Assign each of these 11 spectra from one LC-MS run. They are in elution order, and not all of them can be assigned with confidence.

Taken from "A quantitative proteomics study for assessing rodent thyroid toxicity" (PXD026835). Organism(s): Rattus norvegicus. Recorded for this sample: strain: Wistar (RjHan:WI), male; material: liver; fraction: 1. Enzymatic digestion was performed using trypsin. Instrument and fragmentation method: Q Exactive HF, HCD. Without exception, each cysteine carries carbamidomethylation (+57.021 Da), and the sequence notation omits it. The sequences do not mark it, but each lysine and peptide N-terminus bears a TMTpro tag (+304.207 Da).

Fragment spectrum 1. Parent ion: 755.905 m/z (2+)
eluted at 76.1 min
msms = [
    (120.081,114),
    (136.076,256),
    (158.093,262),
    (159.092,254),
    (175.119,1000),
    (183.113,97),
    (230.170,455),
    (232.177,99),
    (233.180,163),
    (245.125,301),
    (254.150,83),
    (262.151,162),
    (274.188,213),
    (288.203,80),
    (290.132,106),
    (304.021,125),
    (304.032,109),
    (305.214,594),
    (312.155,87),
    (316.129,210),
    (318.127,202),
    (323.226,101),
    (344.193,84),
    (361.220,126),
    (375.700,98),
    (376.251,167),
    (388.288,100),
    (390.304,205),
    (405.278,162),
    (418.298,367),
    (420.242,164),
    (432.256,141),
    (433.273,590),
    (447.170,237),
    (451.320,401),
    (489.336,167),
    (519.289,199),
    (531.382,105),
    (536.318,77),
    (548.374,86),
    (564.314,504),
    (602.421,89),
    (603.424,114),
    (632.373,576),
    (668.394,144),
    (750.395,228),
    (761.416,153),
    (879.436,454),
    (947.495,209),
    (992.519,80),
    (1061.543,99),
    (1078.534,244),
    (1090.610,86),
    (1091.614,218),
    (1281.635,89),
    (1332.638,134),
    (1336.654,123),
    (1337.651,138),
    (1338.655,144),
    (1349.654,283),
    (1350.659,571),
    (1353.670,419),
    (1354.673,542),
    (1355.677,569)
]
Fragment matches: 158.093: y1-NH3, 159.092: imm. W, 175.119: y1, 245.125: y2-NH3, 262.151: y2, 290.132: int MW-CO, 305.214: whole tag, 316.129: int WE, 318.127: int MW, 344.193: y3-NH3, 361.220: y3, 405.278: a1, 432.256: y4, 433.273: b1, 447.170: int MWE, 519.289: y5, 536.318: a2, 564.314: b2, 632.373: y6, 750.395: b3, 761.416: y7, 879.436: b4, 947.495: y8, 992.519: b5, 1061.543: b6-H2O, 1078.534: y9
Top candidate: QMWELSAVSR - near certain, 99%
Explained intensity: 49%
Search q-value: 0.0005
Precursor neutral mass: 1509.795 Da
Cleavage: one end was not made by the enzyme
Residues the ladder does not order: none

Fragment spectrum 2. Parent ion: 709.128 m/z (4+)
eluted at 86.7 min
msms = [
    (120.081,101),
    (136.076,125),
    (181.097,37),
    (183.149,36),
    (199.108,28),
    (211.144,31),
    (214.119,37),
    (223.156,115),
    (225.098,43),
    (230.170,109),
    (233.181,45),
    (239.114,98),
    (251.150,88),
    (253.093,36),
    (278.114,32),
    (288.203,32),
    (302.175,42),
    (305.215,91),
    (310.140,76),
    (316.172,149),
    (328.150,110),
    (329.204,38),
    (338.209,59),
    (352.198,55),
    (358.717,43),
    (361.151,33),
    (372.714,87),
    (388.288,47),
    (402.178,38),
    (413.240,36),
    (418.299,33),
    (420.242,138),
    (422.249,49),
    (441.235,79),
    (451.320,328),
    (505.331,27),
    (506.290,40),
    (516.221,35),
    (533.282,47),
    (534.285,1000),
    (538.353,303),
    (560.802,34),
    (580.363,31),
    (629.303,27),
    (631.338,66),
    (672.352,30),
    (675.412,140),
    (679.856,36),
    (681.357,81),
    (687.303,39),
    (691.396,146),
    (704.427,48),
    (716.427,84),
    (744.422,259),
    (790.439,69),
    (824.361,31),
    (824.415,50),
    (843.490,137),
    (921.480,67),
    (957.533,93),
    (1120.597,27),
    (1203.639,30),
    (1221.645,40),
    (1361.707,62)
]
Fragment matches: 136.076: imm. Y, 181.097: int PT-H2O, 183.149: int PL-CO, 199.108: int PT, 211.144: int PL, 214.119: int VN, 223.156: int HL-CO, 225.098: int HS, 239.114: int TH, 251.150: int HL, 253.093: int DH, 278.114: int NY, 305.215: whole tag, 310.140: int PTE-H2O, 328.150: int PTE, 329.204: y3-H2O++, 338.209: y3++, 352.198: int THL, 402.178: int YTH, 420.242: b1, 441.235: int LPTE, 451.320: y1, 506.290: a2, 516.221: int NYTH, 534.285: b2, 538.353: y2, 631.338: b3, 672.352: y9-H2O++, 675.412: y3, 679.856: b9++, 681.357: y9++, 687.303: int PTEIMD, 716.427: a4, 744.422: b4, 790.439: y4, 843.490: b5, 921.480: y5, 957.533: b6, 1120.597: b7, 1203.639: b8-H2O, 1221.645: b8, 1361.707: y9
Top candidate: DNPLVNYTHLPTEIMDHSK picked at isotope +1 - near certain, 99%
Explained intensity: 78%
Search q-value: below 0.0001
Precursor neutral mass: 2832.483 Da (M+1 peak)
Residues the ladder does not order: P11-I14

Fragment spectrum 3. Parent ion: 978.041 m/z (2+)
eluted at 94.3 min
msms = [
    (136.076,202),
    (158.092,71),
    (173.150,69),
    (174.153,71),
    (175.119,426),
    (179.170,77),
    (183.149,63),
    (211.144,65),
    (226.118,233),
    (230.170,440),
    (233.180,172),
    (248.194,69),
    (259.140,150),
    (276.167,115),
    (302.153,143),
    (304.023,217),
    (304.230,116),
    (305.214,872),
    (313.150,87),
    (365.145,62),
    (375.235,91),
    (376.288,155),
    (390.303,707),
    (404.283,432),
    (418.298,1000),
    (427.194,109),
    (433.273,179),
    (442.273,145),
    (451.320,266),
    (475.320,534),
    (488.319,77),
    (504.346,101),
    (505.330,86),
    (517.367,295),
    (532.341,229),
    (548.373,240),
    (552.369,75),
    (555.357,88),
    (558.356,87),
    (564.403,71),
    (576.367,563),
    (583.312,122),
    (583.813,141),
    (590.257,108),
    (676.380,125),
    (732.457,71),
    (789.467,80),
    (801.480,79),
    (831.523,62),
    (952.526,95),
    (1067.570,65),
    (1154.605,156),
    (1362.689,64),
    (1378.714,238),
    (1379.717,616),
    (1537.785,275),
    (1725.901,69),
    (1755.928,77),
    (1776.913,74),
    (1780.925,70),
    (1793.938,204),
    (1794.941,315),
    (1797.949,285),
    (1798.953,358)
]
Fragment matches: 136.076: imm. Y, 158.092: y1-NH3, 175.119: y1, 259.140: y2-NH3, 276.167: y2, 302.153: int LGM, 305.214: whole tag, 313.150: int PQS, 365.145: int SNY, 375.235: y3, 390.303: a1, 418.298: b1, 427.194: int PQSN, 475.320: b2, 488.319: y4, 548.373: a3, 558.356: b3-H2O, 576.367: b3, 590.257: int PQSNY, 676.380: y6, 789.467: y7, 801.480: b5, 952.526: y8, 1378.714: y12, 1379.717: y12 isotope
Top candidate: LGTPQSNYLGMLVTR picked at isotope +1 - likely, 75%; else LGTPQSN[+0.9840]YLGMLVTR - long shot, 25%
Deamidation and a 13C precursor both add about 1 Da.
Precursor neutral mass: 1954.067 Da (M+1 peak)

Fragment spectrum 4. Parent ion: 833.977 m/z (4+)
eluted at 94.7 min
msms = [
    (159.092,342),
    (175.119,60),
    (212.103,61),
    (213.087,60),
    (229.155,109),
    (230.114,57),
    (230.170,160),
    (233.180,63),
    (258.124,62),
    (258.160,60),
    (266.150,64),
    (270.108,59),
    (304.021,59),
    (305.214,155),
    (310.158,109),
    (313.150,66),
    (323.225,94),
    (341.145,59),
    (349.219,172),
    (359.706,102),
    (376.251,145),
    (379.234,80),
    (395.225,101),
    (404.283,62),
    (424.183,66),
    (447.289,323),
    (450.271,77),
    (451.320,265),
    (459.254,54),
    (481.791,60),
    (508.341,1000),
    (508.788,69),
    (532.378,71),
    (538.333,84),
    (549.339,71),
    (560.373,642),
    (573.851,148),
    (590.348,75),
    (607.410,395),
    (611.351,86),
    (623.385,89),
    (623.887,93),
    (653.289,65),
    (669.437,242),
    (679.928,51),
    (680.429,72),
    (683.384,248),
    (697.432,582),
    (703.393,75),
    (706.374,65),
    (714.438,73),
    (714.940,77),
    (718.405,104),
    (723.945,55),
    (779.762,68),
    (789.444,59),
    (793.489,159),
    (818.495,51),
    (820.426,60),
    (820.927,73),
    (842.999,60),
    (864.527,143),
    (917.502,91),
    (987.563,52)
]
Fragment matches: 159.092: imm. W, 212.103: int TQ-H2O, 213.087: int PD, 230.114: int TQ, 258.124: int AW, 266.150: int PPA, 270.108: int PDG, 305.214: whole tag, 341.145: int PDGA, 349.219: b4++, 376.251: b1, 379.234: int PPAL, 447.289: b2, 450.271: int PPALA, 451.320: y1, 481.791: b7++, 508.341: y2, 532.378: a3, 538.333: b8++, 549.339: int PPALAV, 560.373: b3, 573.851: b9++, 607.410: y3, 623.385: b10++, 623.887: b10++ isotope, 669.437: a4, 679.928: b11++, 680.429: b11++ isotope, 697.432: b4, 714.438: b12-H2O++, 714.940: b12-H2O++ isotope, 793.489: y4, 864.527: y5
Top candidate: AALHPPALAVLSHTPDGATQTIAWVGK picked at isotope +2 - near certain, 98%
Explained intensity: 71%
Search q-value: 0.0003
Precursor neutral mass: 3331.879 Da (M+2 peak)
Residues the ladder does not order: P5-A7, S12-I22

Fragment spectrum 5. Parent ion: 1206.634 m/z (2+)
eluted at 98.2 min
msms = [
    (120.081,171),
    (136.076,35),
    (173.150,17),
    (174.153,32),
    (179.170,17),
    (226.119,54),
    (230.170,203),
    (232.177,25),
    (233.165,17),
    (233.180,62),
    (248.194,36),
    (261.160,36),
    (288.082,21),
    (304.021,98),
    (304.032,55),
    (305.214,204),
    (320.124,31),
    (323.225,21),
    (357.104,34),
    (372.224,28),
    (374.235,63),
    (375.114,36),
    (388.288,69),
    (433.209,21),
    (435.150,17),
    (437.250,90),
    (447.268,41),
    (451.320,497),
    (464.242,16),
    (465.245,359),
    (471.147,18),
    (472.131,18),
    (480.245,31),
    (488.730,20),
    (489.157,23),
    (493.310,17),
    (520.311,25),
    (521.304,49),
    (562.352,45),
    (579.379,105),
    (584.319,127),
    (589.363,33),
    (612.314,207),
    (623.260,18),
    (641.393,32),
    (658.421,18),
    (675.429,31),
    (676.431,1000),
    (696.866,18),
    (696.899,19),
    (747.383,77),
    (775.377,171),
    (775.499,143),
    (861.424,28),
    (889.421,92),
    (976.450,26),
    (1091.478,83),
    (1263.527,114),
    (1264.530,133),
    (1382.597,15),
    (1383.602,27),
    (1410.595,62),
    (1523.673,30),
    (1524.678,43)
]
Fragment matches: 120.081: imm. F, 136.076: imm. Y, 226.119: int PQ, 233.165: int FL-CO, 261.160: int FL, 288.082: int DGD, 305.214: whole tag, 320.124: int GDF, 375.114: int SDGD, 433.209: int GDFL, 435.150: int DGDF, 437.250: a1, 451.320: y1, 465.245: b1, 562.352: y2-NH3, 579.379: y2, 584.319: a2, 612.314: b2, 658.421: y3-H2O, 676.431: y3, 747.383: a3, 775.377: b3, 775.499: y4, 861.424: a4, 889.421: b4, 976.450: b5, 1091.478: b6, 1263.527: b8, 1264.530: b8 isotope, 1382.597: a9, 1383.602: a9 isotope, 1410.595: b9, 1523.673: b10, 1524.678: b10 isotope
Top candidate: CFYNSDGDFLIVPQK picked at isotope +1 - near certain, 99%
Explained intensity: 78%
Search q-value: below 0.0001
Precursor neutral mass: 2411.253 Da (M+1 peak)
Residues the ladder does not order: G7-D8

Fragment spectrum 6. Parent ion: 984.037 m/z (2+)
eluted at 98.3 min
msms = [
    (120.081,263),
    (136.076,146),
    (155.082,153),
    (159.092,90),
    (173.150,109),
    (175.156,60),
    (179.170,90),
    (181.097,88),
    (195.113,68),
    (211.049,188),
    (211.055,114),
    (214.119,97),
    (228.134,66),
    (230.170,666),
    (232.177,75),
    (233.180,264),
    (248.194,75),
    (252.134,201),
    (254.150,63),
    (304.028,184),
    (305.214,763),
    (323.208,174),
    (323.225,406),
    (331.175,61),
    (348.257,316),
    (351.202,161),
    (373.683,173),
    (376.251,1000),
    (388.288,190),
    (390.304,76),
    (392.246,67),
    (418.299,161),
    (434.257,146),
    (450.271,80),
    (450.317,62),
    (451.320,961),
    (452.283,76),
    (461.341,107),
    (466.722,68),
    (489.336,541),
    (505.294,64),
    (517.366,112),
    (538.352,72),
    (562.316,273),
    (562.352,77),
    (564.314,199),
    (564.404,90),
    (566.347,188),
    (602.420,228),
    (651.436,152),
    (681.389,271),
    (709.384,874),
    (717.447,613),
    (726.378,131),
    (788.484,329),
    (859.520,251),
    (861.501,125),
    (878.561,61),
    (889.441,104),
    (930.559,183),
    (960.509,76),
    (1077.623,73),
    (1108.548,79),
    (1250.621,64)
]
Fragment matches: 120.081: imm. F, 136.076: imm. Y, 214.119: int AAA, 305.214: whole tag, 348.257: a1, 376.251: b1, 451.320: y1, 461.341: a2, 489.336: b2, 566.347: y2, 602.420: b3, 717.447: b4, 726.378: y3, 788.484: b5, 859.520: b6, 889.441: y4, 930.559: b7, 1077.623: b8
Top candidate: ALLDAAAFYCDK picked at isotope +1 - near certain, 99%
Explained intensity: 47%
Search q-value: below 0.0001
Precursor neutral mass: 1966.059 Da (M+1 peak)
Residues the ladder does not order: none

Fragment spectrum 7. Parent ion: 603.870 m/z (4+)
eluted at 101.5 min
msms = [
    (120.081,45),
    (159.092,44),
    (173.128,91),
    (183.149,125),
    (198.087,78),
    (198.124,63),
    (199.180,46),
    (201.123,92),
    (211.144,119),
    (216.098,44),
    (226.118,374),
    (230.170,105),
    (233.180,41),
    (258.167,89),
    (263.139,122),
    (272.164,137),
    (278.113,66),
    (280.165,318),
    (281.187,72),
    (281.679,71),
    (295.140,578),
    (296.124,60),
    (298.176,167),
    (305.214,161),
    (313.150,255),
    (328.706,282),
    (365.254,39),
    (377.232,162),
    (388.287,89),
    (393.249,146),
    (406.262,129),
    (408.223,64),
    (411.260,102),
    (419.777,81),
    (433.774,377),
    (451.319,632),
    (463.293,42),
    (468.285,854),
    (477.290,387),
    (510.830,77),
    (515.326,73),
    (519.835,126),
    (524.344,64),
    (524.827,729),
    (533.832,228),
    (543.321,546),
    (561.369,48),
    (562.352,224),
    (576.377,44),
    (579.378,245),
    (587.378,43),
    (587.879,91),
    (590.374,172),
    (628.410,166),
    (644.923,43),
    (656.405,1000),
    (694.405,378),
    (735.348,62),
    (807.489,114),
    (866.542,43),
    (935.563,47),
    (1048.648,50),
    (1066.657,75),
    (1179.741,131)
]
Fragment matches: 173.128: int LS-CO, 183.149: int LP-CO, 198.087: int QS-H2O, 198.124: int PQ-CO, 201.123: int LS, 211.144: int LP, 216.098: int QS, 226.118: int PQ, 272.164: b2++, 280.165: int PLS-H2O, 281.679: y2-NH3++, 295.140: int PQS-H2O, 298.176: int PLS, 305.214: whole tag, 313.150: int PQS, 328.706: b3++, 377.232: b4++, 406.262: b1, 411.260: int LPLS, 433.774: b5++, 451.319: y1, 468.285: b6-H2O++, 477.290: b6++, 515.326: a2, 524.344: int PLSLL, 524.827: b7-H2O++, 533.832: b7++, 543.321: b2, 561.369: y2-H2O, 562.352: y2-NH3, 579.378: y2, 590.374: b8++, 628.410: a3, 656.405: b3, 694.405: y3, 807.489: y4, 866.542: b5, 935.563: b6-H2O, 1048.648: b7-H2O, 1066.657: b7, 1179.741: b8
Top candidate: THLPLSLLPQSLLDQK picked at isotope +1 - near certain, 99%
Explained intensity: 86%
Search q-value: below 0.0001
Precursor neutral mass: 2411.451 Da (M+1 peak)
Residues the ladder does not order: P9-L12

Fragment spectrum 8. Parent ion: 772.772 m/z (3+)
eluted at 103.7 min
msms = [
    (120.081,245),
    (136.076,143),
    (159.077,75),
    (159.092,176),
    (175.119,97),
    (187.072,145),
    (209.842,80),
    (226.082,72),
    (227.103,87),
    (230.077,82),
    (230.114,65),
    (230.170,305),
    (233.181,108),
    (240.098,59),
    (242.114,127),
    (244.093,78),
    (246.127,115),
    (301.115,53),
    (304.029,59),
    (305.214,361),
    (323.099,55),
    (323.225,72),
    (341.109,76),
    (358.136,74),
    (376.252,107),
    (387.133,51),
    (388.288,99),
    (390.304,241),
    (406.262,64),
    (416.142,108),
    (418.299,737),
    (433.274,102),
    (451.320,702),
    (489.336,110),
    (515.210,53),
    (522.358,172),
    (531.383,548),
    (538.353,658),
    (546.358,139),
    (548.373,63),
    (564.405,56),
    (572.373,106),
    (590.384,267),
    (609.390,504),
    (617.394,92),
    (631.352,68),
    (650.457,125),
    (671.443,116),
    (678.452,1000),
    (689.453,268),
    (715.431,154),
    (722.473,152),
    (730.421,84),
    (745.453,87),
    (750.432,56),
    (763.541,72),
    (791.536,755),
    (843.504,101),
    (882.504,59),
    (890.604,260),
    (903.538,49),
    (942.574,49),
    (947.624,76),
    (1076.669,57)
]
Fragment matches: 120.081: imm. F, 159.077: int AS, 187.072: int GE, 226.082: int EN-H2O, 230.077: int ND, 244.093: int EN, 301.115: int GEN, 305.214: whole tag, 358.136: int NDQ, 390.304: a1, 416.142: int GEND, 418.299: b1, 451.320: y1, 531.383: b2, 538.353: y2, 609.390: y3, 650.457: a3, 678.452: b3, 722.473: y4, 763.541: a4, 791.536: b4, 882.504: y5, 890.604: b5, 947.624: b6, 1076.669: b7
Top candidate: ILFIVGENDQCLASK picked at isotope +1 - near certain, 99%
Explained intensity: 64%
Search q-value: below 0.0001
Precursor neutral mass: 2315.294 Da (M+1 peak)
Residues the ladder does not order: N8-Q10

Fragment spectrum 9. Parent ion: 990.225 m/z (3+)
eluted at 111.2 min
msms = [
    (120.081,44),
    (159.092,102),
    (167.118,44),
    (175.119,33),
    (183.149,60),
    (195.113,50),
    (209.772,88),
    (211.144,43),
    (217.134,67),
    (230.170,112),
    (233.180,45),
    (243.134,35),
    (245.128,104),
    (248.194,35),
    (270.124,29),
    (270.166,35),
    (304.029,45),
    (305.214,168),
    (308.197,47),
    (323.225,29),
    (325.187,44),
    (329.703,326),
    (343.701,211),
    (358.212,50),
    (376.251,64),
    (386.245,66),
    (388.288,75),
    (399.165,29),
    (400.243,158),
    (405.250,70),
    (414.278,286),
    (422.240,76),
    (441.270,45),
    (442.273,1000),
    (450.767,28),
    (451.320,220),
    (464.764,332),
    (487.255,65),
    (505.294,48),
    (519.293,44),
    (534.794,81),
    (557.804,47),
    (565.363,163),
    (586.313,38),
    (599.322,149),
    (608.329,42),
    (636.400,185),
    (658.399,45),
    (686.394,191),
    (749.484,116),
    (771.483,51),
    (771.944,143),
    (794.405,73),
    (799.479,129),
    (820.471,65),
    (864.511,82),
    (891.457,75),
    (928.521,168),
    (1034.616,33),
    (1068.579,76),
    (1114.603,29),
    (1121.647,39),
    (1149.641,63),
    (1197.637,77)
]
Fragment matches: 120.081: imm. F, 159.092: imm. W, 167.118: int PP-CO, 183.149: int LP-CO, 195.113: int PP, 211.144: int LP, 217.134: int PF-CO, 243.134: int IE, 245.128: int PF, 270.166: b2++, 305.214: whole tag, 308.197: int LPP, 325.187: int PLN, 343.701: b3++, 358.212: int PFI, 400.243: b4++, 405.250: int LPPP, 414.278: a1, 422.240: int PPLN, 442.273: b1, 451.320: y1, 464.764: b5++, 487.255: int PFIE, 519.293: int PPPLN, 557.804: b6++, 565.363: y2, 599.322: b7-H2O++, 608.329: b7++, 636.400: y3, 658.399: a3, 686.394: b3, 749.484: y4, 771.483: a4, 771.944: y12++, 799.479: b4, 820.471: y13++, 864.511: y5, 928.521: b5, 1034.616: y7, 1114.603: b6, 1121.647: y8, 1197.637: b7-H2O
Top candidate: HPFIEWTLPPPLNSGLDLANK picked at isotope +1 - near certain, 99%
Explained intensity: 77%
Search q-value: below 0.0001
Precursor neutral mass: 2967.653 Da (M+1 peak)
Residues the ladder does not order: P10-N13, G15-L16

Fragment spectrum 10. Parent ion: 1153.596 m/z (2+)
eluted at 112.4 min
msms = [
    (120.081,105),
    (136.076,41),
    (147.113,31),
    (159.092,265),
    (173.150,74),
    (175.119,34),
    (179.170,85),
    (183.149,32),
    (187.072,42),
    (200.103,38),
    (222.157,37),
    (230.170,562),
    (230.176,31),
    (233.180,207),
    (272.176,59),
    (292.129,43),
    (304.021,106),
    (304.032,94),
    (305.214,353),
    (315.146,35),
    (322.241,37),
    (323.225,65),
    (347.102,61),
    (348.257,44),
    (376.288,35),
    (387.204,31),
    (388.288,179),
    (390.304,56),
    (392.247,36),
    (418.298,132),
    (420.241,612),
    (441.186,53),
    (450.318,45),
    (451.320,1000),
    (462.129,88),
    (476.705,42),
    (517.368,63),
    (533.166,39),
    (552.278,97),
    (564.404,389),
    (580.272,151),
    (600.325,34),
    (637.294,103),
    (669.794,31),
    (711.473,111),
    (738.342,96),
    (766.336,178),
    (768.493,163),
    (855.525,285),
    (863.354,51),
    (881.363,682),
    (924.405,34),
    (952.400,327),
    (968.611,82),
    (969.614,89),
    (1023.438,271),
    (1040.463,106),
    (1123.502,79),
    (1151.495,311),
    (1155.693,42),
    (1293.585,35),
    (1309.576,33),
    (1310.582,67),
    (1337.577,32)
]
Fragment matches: 120.081: imm. F, 159.092: imm. W, 187.072: int GE, 200.103: int AQ, 292.129: int SGF, 305.214: whole tag, 315.146: int QW, 347.102: int CGE, 387.204: int WIS, 392.247: a1, 420.241: b1, 451.320: y1, 462.129: int CGED, 552.278: a2, 564.404: y2, 580.272: b2, 637.294: b3, 711.473: y3, 738.342: a4, 766.336: b4, 768.493: y4, 855.525: y5, 863.354: b5-H2O, 881.363: b5, 924.405: a6, 952.400: b6, 968.611: y6, 969.614: y6 isotope, 1023.438: b7, 1123.502: a8, 1151.495: b8, 1309.576: a9, 1310.582: a9 isotope, 1337.577: b9
Top candidate: DCGEDAAQWISGFLK picked at isotope +1 - near certain, 99%
Explained intensity: 72%
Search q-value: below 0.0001
Precursor neutral mass: 2305.177 Da (M+1 peak)
Residues the ladder does not order: none

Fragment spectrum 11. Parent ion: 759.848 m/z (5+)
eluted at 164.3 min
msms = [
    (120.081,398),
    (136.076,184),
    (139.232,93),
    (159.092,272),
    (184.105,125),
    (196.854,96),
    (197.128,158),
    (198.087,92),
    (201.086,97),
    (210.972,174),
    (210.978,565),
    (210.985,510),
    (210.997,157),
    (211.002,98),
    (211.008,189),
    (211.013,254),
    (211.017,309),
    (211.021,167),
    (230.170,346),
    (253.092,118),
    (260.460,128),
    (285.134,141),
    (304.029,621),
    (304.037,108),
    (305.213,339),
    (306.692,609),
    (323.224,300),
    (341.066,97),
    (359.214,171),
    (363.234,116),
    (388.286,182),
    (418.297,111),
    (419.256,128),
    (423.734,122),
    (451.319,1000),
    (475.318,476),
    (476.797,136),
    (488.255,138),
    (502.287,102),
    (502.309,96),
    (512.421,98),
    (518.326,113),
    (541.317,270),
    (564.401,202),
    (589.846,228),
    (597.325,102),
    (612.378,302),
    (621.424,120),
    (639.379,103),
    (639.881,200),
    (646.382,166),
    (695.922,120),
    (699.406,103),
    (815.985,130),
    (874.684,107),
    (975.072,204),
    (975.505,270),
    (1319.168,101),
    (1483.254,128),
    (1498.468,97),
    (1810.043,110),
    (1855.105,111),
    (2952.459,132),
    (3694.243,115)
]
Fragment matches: 120.081: imm. F, 305.213: whole tag, 306.692: b3++, 363.234: b4++, 451.319: y1, 475.318: b2, 476.797: b6++, 541.317: b7++, 589.846: b8++, 612.378: b3, 639.379: b9++, 639.881: b9++ isotope, 695.922: b10++, 975.072: y11++
Top candidate: GIHLINEPVIFHAVFSMIKPFLTEK picked at isotope +2 - very likely, 90%
Explained intensity: 34%
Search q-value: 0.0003
Precursor neutral mass: 3794.204 Da (M+2 peak)
Residues the ladder does not order: G1-I2, I5-N6, F11-V14, F15-E24